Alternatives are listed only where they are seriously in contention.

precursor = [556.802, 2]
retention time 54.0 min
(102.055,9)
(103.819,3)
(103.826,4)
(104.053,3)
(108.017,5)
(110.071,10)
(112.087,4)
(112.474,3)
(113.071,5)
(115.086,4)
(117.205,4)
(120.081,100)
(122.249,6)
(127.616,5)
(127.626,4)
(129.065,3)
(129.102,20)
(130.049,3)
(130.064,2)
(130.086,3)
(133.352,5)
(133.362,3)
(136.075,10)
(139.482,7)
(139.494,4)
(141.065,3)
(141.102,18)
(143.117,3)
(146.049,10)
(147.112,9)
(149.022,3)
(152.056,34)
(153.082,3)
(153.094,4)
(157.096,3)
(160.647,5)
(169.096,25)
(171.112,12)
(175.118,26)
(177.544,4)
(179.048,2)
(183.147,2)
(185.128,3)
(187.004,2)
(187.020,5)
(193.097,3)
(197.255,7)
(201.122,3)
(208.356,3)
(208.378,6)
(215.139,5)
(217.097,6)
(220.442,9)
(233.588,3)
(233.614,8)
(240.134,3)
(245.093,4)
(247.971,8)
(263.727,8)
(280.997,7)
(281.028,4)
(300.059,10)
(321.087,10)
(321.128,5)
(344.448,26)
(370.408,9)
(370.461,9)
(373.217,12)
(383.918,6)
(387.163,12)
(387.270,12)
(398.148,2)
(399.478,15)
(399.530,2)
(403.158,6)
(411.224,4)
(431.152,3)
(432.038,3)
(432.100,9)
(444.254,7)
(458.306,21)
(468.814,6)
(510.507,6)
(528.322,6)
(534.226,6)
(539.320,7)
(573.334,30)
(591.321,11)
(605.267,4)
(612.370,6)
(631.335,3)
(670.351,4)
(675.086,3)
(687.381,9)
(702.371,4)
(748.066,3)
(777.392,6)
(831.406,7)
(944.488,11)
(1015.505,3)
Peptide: PALEACPQKR
Conf.: favoured
Matched peaks:
* 175.118 = y1
* 169.096 = b2
* 141.102 = a2
* 944.488 = y8
* 102.055 = immonium E
* 831.406 = y7
* 528.322 = y4
* 702.371 = y6
* 112.087 = immonium R-NH3
* 411.224 = b4
* 631.335 = y5

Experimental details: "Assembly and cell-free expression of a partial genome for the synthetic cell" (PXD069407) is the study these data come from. A multicistronic plasmid carrying several genes relevant to a synthetic cell, forming a partial minimal genome, was expressed in the recombinant PURE cell-free system. Sample conditions: material: cell-free expression reaction (PURE system); time: 16 h at 37 °C; extract: tryptic digest. The protease here was trypsin. Mass spectrometer used: Q Exactive.